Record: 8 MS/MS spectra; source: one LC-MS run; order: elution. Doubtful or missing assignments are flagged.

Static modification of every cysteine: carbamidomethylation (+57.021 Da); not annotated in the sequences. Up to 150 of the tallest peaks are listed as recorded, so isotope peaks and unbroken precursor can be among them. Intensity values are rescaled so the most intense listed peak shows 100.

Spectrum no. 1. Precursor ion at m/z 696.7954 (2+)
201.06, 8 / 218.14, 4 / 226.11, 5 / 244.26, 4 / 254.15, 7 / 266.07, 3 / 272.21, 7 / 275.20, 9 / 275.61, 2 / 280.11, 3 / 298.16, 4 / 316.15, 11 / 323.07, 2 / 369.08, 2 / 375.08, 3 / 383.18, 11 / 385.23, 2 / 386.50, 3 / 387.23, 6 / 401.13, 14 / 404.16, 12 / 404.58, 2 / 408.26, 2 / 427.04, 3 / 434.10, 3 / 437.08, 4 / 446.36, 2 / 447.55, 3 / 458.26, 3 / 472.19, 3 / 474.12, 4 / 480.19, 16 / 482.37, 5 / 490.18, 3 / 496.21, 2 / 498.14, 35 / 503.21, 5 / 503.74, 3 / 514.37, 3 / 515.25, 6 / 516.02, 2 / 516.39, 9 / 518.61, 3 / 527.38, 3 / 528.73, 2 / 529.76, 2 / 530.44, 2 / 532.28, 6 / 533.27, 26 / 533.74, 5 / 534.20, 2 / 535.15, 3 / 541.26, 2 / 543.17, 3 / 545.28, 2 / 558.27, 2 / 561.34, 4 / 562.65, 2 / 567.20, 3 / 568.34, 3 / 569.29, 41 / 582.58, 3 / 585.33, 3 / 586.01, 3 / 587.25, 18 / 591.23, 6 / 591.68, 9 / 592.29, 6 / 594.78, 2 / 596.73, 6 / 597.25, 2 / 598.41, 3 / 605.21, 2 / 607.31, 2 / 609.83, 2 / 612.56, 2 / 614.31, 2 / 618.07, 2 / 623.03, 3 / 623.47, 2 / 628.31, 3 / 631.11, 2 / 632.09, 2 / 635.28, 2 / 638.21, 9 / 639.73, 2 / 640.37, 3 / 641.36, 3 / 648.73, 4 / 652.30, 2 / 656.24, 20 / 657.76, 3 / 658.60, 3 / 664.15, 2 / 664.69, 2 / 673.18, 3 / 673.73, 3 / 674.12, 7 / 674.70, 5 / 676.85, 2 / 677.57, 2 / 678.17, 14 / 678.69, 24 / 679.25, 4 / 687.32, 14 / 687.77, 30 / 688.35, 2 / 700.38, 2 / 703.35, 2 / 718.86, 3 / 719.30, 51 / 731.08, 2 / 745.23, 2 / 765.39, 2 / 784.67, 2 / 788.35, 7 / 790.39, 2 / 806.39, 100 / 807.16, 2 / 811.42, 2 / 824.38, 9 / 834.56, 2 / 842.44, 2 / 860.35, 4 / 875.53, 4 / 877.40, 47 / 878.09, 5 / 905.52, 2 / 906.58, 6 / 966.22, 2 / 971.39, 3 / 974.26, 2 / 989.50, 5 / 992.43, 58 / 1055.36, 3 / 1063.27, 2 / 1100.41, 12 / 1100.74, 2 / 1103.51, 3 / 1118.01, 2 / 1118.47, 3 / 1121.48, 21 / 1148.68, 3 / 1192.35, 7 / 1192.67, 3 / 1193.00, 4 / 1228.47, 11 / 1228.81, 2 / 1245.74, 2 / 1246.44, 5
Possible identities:
1. Q[Deamidated]AAEDASWEEGAK | very strong
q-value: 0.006; Order not shown by the fragments: Q1-A2
Ions assigned: 201.06 b2 | 218.14 y2 | 254.15 b3-H2O | 272.21 b3 | 275.20 y3 | 383.18 b4-H2O | 387.23 y4-NH3 | 401.13 b4 | 404.16 y4 | 498.14 b5-H2O | 515.25 y5-H2O | 533.27 y5 | 569.29 b6-H2O | 587.25 b6 | 656.24 b7-H2O | 687.77 p-H2O++ | 719.30 y6 | 788.35 y7-H2O | 806.39 y7 | 877.40 y8 | 971.39 b9-H2O | 992.43 y9 | 1100.41 b10-H2O | 1103.51 y10-H2O | 1118.47 b10 | 1121.48 y10 | 1228.47 b12-H2O | 1246.44 b12

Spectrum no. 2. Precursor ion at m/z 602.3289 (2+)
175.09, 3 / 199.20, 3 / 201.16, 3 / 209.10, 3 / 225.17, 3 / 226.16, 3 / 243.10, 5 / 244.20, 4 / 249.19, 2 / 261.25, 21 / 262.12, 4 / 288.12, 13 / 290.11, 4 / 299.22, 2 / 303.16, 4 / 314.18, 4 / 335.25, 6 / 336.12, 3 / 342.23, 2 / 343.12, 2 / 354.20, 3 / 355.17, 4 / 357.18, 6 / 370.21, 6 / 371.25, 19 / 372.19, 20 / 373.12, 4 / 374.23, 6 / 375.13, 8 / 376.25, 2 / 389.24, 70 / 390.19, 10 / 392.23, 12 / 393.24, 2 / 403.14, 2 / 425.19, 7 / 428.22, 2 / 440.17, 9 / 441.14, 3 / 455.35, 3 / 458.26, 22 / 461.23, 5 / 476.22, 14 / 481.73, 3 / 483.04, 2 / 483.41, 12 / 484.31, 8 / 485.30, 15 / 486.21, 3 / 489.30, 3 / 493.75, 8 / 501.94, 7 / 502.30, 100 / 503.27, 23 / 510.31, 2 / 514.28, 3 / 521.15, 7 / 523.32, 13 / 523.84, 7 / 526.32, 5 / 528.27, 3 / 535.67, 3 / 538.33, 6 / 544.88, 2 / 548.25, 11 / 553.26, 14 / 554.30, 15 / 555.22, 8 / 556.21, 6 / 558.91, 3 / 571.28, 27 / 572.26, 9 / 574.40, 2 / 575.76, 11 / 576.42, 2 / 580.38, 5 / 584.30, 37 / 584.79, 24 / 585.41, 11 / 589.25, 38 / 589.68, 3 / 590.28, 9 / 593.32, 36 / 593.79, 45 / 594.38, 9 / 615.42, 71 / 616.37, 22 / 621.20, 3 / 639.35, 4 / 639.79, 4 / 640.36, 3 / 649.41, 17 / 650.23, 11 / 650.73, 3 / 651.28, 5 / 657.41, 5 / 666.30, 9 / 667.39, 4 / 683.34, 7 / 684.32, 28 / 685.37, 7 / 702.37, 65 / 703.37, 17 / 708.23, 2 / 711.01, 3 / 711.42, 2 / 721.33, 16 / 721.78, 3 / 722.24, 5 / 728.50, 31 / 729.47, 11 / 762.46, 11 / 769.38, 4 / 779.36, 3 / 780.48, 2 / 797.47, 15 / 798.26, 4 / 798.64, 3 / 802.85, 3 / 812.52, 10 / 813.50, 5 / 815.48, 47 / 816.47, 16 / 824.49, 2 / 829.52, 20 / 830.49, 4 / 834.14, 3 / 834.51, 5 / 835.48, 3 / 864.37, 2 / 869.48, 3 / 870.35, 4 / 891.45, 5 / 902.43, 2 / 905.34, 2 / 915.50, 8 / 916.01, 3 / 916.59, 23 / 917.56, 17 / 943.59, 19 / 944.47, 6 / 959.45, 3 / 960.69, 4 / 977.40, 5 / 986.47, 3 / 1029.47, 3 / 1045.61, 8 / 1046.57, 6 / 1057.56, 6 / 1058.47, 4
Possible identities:
1. SAESTLIIQNK | very strong
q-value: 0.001; Order not shown by the fragments: S1-A2
Ions assigned: 261.25 y2 | 288.12 b3 | 357.18 b4-H2O | 371.25 y3-H2O | 372.19 y3-NH3 | 373.12 y3-NH3 13C | 375.13 b4 | 376.25 b4 13C | 389.24 y3 | 390.19 y3 13C | 458.26 b5-H2O | 476.22 b5 | 485.30 y4-NH3 | 486.21 y4-NH3 13C | 502.30 y4 | 503.27 y4 13C | 523.32 y9++ | 571.28 b6-H2O | 572.26 b6-H2O 13C | 589.25 b6 | 593.79 p-H2O++ | 615.42 y5 | 616.37 y5 13C | 684.32 b7-H2O | 685.37 b7-H2O 13C | 702.37 b7 | 703.37 b7 13C | 728.50 y6 | 729.47 y6 13C | 797.47 b8-H2O | 812.52 y7-NH3 | 813.50 y7-NH3 13C | 815.48 b8 | 816.47 b8 13C | 829.52 y7 | 830.49 y7 13C | 916.59 y8 | 917.56 y8 13C | 943.59 b9 | 944.47 b9 13C | 1045.61 y9 | 1046.57 y9 13C | 1057.56 b10 | 1058.47 b10 13C

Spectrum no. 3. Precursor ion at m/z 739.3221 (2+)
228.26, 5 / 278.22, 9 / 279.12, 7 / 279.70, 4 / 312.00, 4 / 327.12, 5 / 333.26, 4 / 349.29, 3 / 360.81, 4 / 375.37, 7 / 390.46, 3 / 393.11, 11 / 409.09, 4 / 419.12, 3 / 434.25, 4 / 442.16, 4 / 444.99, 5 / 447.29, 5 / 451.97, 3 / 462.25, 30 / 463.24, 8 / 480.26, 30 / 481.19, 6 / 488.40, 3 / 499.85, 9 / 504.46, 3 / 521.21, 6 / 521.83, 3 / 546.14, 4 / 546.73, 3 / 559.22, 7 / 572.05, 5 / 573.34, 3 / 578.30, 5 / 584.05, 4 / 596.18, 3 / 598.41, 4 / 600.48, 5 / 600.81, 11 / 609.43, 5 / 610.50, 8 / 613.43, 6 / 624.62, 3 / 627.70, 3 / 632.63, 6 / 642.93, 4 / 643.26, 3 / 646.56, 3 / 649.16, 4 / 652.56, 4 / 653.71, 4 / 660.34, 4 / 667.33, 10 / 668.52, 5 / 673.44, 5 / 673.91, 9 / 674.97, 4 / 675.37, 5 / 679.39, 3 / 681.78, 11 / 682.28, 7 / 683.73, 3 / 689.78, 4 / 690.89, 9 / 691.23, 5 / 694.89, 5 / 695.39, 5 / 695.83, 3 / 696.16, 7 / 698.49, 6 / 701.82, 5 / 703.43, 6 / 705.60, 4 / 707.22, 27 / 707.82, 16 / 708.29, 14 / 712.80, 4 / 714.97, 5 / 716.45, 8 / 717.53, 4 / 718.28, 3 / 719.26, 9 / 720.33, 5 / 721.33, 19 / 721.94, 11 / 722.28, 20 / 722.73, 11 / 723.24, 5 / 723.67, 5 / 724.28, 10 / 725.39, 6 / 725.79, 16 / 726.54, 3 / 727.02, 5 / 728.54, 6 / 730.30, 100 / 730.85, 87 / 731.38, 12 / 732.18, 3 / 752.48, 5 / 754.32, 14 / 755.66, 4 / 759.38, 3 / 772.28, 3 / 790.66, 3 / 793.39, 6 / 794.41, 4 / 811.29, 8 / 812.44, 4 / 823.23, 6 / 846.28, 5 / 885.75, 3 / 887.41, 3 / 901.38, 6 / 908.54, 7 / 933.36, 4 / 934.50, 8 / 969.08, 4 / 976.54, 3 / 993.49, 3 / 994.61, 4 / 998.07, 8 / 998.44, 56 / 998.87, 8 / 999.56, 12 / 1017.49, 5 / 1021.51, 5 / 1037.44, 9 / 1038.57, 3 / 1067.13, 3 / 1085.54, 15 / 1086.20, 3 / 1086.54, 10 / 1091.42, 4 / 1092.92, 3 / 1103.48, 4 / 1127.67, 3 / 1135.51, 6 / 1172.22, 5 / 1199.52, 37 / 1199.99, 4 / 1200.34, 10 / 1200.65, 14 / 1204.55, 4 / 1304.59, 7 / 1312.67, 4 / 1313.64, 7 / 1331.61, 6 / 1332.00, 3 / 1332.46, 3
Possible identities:
1. [Formyl]-HINSPM[Oxidation]SPEYMK | moderate
Ions assigned: 278.22 y2 | 393.11 b3 | 462.25 b4-H2O | 480.26 b4 | 481.19 b4 13C | 499.85 y8++ | 559.22 b5-H2O | 667.33 y5 | 668.52 y5 13C | 707.22 b6-NH3 | 724.28 b6 | 725.39 b6 13C | 730.30 p-H2O++ | 754.32 y6 | 793.39 b7-H2O | 811.29 b7 | 812.44 b7 13C | 901.38 y7 | 998.44 y8 | 1037.44 b9 | 1038.57 b9 13C | 1085.54 y9 | 1199.52 y10 | 1312.67 y11 | 1313.64 b11-H2O | 1331.61 b11

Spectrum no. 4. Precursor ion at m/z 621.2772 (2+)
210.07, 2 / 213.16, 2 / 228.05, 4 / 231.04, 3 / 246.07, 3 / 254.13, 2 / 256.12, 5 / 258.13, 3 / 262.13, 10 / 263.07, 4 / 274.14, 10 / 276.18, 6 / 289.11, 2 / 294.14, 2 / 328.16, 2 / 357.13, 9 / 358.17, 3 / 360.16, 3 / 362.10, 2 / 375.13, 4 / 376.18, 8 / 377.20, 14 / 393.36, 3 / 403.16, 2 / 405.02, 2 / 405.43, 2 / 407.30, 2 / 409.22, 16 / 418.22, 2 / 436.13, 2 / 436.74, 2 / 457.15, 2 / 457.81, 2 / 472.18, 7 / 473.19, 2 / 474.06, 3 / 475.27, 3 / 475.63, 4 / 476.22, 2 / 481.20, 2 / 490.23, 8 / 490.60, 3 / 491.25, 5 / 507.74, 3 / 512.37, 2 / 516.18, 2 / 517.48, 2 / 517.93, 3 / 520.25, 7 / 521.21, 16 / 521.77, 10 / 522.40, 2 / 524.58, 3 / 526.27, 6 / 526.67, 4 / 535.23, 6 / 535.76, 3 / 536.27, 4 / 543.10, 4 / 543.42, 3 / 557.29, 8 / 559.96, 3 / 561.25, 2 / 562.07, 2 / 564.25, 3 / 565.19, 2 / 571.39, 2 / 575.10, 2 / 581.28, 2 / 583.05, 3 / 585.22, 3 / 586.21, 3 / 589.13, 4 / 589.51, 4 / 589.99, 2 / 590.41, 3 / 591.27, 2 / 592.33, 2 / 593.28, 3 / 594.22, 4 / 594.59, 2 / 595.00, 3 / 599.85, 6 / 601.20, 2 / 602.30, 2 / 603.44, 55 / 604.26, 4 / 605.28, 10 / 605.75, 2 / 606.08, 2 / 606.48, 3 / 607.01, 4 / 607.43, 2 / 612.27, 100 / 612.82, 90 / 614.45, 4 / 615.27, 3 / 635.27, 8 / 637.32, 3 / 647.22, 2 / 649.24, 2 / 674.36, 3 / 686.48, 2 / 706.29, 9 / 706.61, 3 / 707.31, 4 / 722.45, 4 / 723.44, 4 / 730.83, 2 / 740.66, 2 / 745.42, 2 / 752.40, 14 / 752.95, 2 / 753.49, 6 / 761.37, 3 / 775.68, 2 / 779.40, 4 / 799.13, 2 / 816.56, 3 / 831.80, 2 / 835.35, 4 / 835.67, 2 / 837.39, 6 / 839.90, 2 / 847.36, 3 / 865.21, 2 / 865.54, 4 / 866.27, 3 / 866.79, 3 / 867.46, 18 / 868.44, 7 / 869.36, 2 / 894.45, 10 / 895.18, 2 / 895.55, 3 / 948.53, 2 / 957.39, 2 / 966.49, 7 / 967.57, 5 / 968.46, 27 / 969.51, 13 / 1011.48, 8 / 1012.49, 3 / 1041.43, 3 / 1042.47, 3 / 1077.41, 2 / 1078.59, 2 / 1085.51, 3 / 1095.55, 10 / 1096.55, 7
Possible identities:
1. N[Deamidated]GTTDFDLTEK | strong
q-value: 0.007; Order not shown by the fragments: N1-T3, D7-L8
Ions assigned: 256.12 b3-H2O | 274.14 b3 | 276.18 y2 | 357.13 b4-H2O | 360.16 y3-NH3 | 375.13 b4 | 377.20 y3 | 472.18 b5-H2O | 490.23 b5 or y4 | 605.28 y5 | 612.27 p-H2O++ | 637.32 b6 | 752.40 y6 | 847.36 b8-H2O | 867.46 y7 | 868.44 y7 13C | 966.49 b9 | 967.57 b9 13C | 968.46 y8 | 969.51 y8 13C | 1095.55 b10 | 1096.55 b10 13C

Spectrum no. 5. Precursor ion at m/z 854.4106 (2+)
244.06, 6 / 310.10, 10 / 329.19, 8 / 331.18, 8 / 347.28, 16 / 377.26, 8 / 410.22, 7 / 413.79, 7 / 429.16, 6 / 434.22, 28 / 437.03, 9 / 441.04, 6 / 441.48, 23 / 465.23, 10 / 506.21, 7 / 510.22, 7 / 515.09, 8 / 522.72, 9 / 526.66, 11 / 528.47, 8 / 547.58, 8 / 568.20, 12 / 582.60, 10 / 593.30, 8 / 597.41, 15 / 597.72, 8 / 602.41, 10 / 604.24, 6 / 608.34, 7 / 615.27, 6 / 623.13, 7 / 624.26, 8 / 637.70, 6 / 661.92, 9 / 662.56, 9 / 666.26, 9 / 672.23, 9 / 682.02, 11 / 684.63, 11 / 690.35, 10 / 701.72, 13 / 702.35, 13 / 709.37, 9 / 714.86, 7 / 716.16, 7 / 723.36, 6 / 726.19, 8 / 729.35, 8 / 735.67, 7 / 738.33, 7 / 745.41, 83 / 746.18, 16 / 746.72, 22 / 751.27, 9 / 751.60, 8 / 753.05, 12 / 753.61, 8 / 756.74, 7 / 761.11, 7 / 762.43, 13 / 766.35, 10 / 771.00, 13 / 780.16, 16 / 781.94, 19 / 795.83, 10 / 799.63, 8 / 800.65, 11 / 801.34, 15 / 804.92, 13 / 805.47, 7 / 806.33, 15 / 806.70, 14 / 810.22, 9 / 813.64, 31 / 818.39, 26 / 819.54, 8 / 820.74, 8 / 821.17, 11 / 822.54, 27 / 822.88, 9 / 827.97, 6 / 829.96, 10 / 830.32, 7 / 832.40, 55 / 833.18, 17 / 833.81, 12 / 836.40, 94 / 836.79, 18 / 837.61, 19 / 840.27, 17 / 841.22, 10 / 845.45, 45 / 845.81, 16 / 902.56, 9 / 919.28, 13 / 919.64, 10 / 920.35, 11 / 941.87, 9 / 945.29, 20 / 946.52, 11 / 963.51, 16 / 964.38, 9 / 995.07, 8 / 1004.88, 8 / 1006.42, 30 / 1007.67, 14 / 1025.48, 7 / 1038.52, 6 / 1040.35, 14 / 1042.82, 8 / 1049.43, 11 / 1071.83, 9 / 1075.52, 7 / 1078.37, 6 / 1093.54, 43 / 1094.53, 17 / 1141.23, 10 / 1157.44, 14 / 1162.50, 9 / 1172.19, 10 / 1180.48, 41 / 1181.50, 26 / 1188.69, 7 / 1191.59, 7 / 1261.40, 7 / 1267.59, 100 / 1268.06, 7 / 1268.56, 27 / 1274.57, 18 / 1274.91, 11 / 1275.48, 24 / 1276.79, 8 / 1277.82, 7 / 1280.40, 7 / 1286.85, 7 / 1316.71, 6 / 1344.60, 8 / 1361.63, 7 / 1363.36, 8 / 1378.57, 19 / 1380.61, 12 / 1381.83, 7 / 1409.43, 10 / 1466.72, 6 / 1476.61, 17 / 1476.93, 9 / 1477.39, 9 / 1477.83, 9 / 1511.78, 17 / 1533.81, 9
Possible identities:
1. VPMISSSSSSPTLSN[Deamidated]GR | very strong
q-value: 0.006; Order not shown by the fragments: P11-L13
Ions assigned: 310.10 b3-H2O | 329.19 y3-H2O | 347.28 y3 | 434.22 y4 | 510.22 b5-H2O | 597.41 b6-H2O | 615.27 b6 | 702.35 b7 | 745.41 y7 | 804.92 y16++ | 832.40 y8 | 845.45 p-H2O++ | 963.51 b10 | 964.38 b10 13C | 1006.42 y10 | 1075.52 y11-H2O | 1093.54 y11 | 1094.53 y11 13C | 1162.50 y12-H2O | 1180.48 y12 | 1181.50 y12 13C | 1267.59 y13 | 1274.57 b13 | 1361.63 b14 | 1380.61 y14 | 1476.61 b15 | 1511.78 y15 | 1533.81 b16

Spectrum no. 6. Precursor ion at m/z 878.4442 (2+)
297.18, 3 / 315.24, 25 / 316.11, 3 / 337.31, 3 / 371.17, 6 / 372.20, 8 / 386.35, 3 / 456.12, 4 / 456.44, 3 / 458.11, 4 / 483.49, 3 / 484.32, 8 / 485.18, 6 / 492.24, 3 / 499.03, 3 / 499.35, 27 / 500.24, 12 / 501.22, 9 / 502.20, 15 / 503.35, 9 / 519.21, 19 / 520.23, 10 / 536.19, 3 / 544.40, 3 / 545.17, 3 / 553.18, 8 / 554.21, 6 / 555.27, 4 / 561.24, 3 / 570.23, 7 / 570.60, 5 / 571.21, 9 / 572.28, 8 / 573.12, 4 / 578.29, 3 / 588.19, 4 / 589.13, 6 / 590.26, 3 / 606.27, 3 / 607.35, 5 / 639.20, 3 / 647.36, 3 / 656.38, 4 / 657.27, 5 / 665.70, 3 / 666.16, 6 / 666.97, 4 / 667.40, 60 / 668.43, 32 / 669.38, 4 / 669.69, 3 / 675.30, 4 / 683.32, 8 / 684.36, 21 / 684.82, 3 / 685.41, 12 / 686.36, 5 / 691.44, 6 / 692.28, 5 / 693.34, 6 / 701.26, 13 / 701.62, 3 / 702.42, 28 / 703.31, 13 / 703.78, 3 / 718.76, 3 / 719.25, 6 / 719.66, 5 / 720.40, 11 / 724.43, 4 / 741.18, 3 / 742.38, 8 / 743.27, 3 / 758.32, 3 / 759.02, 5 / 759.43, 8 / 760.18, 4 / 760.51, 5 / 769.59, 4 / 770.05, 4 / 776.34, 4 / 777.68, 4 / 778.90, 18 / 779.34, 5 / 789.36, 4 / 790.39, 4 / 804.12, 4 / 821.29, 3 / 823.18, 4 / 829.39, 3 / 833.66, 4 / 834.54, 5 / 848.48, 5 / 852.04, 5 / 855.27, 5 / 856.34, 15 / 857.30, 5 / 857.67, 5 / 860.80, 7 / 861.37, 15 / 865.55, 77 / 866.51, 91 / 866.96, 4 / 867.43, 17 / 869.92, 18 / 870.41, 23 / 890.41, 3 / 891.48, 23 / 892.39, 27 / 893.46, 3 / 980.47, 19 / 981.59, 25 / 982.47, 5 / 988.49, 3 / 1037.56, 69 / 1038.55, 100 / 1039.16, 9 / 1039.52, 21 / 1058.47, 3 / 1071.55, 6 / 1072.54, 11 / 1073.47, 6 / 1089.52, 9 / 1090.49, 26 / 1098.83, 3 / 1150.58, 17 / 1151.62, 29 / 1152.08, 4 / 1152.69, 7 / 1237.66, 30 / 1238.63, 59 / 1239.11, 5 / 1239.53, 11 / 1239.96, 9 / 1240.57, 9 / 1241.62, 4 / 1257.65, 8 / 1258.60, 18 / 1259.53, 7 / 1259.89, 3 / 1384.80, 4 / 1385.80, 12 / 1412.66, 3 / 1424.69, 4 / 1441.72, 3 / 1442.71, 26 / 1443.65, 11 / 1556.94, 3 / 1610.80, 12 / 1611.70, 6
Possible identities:
1. SLGNFSLGDPTPAP[Oxidation]APAK | moderate
2. SLGNFSLGDPTPAPAP[Oxidation]AK | very weak
Ions assigned (best match): 297.18 y3-H2O | 315.24 y3 | 372.20 b4 | 386.35 y4 | 499.35 y5 | 500.24 y5 13C | 502.20 b5-NH3 | 519.21 b5 | 578.29 a6 | 606.27 b6 | 667.40 y7 | 668.43 y7 13C | 691.44 a7 | 702.42 b7-NH3 | 703.31 b7-NH3 13C | 758.32 b8-H2O | 759.43 b8-NH3 | 776.34 b8 | 848.48 y9-NH3 | 865.55 y9 | 891.48 b9 | 980.47 y10 | 988.49 b10 | 1037.56 y11 | 1071.55 b11-H2O | 1072.54 b11-NH3 | 1073.47 b11-NH3 13C | 1089.52 b11 | 1150.58 y12 | 1237.66 y13 | 1257.65 b13 | 1384.80 y14 | 1424.69 b15-NH3 | 1441.72 b15

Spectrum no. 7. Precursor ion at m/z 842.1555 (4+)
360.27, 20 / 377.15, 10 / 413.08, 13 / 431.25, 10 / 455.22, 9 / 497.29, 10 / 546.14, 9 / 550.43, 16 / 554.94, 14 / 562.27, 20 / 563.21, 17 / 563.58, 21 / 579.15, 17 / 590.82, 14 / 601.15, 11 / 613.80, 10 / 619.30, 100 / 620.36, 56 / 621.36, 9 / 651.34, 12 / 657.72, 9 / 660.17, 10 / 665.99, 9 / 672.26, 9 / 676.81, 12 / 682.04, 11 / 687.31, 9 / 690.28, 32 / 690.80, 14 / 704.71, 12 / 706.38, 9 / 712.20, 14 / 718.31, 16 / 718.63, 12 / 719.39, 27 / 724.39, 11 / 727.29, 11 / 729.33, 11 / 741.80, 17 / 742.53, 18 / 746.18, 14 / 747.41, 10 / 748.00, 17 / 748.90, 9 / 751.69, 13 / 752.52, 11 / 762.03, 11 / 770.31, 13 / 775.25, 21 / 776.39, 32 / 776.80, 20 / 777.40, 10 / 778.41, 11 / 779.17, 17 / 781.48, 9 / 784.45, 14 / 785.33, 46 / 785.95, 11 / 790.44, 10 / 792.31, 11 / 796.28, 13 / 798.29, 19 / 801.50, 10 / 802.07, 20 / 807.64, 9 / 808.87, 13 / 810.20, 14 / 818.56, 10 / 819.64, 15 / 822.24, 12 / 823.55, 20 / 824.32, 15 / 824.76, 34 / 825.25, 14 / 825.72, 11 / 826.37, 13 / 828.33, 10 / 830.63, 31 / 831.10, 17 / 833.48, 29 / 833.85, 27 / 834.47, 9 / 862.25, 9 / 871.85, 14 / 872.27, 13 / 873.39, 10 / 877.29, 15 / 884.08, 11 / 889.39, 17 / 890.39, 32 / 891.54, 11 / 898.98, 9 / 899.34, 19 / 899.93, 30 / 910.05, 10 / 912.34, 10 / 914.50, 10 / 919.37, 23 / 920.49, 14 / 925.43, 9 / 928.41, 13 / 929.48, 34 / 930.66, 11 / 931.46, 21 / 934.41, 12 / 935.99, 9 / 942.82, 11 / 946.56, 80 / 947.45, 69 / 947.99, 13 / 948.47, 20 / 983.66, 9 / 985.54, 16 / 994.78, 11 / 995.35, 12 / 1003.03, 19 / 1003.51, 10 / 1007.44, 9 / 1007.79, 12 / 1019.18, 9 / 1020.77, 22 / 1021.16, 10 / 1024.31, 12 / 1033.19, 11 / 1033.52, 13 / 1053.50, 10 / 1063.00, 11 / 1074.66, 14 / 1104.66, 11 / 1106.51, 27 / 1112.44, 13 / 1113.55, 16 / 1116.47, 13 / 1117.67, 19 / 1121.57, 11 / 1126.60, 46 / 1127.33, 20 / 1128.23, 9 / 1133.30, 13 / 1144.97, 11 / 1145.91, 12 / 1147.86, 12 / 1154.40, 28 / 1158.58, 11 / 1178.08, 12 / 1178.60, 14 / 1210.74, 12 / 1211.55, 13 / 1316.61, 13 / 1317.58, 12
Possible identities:
1. TP[Oxidation]GHPEFGWTPGVESTTGPLGQGIGNGVGMAAAAK | weak
2. TPGHPEFGW[Oxidation]TPGVESTTGPLGQGIGNGVGMAAAAK | very weak
Ions assigned (best match): 360.27 y4 | 431.25 y5 | 562.27 y6 | 619.30 y7 | 690.28 b13++ | 718.31 y8 | 785.33 y18++ | 889.39 y10 | 890.39 b17-H2O++ | 929.48 y21++ | 946.56 y11 | 1033.19 b20++ | 1126.60 b10 | 1210.74 b24++

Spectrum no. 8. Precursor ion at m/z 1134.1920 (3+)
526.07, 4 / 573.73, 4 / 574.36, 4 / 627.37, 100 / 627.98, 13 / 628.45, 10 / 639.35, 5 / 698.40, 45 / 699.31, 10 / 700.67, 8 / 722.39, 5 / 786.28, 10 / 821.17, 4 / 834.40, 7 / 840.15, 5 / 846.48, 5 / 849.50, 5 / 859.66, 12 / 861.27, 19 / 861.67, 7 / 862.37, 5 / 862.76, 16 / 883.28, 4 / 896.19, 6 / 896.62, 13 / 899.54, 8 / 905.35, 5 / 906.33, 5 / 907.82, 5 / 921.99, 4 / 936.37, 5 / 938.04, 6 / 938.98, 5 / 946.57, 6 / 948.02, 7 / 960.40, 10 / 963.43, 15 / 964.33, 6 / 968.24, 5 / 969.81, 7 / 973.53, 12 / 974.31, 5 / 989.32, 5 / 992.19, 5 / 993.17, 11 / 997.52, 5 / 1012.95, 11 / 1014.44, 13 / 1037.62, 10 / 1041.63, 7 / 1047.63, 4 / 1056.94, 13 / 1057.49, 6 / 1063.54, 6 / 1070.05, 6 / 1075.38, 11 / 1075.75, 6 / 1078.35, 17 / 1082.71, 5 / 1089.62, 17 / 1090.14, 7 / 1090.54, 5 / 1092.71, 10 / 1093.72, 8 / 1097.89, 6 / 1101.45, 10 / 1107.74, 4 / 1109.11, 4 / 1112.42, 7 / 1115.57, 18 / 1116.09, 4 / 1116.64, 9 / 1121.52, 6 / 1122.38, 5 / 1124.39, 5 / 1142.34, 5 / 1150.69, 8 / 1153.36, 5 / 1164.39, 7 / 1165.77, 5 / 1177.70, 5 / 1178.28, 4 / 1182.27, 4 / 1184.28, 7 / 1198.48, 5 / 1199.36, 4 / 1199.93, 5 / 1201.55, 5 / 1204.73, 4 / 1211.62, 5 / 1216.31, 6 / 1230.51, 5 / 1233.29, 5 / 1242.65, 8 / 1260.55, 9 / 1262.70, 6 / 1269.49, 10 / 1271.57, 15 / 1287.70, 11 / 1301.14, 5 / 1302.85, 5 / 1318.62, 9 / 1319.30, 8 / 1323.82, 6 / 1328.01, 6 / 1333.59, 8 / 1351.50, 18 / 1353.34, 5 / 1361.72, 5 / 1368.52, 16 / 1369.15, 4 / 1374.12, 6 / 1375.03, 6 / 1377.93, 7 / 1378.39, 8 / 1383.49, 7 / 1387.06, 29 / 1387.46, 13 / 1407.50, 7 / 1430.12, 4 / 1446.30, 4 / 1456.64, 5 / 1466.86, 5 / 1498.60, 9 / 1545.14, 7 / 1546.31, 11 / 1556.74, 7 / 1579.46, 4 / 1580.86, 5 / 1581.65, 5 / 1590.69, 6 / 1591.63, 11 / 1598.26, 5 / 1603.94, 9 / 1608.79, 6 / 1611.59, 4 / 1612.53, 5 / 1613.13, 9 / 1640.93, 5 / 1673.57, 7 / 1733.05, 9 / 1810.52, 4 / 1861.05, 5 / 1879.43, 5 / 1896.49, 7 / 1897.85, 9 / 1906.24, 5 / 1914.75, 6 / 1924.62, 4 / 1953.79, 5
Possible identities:
1. AITVGSSEIDDQASSFSN[Deamidated]SGPCLDVYAPGGQIR via the M+1 peak | strong
Order not shown by the fragments: A1-I9, D11-Q12, S14-F16, S17-S19, G20-L23, P28-I32
Ions assigned: 627.37 y6 | 698.40 y7 | 699.31 y7 13C | 861.27 y8 | 896.62 y17++ | 960.40 y9 | 973.53 b10 | 1056.94 y20++ | 1075.38 y10 | 1092.71 y21++ | 1271.57 y24++ | 1287.70 b13 | 1319.30 y25-H2O++ | 1351.50 b26++ | 1378.39 b27-H2O++ | 1387.06 b27++ | 1608.79 b16 | 1613.13 b32++ | 1897.85 b19

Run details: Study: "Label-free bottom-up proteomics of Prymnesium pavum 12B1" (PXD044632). The analysed material came from Prymnesium parvum. Bottom-up label-free proteomics of the haptophyte alga Prymnesium parvum strain 12B1, aimed at finding tryptic peptides that confirm expression of the putative giant PKZILLA polyketide synthase proteins. One cell pellet was digested and injected three times as technical replicates. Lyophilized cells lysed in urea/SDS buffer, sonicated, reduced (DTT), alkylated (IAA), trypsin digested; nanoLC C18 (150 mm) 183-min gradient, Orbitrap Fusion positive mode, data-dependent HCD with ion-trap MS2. Sample details: strain: 12B1; material: lyophilized cell pellet; extract: tryptic peptides (urea/SDS lysate). enzyme=trypsin. These are CID spectra acquired on Orbitrap Fusion. MS2 resolution: low (0.5 m/z tolerance).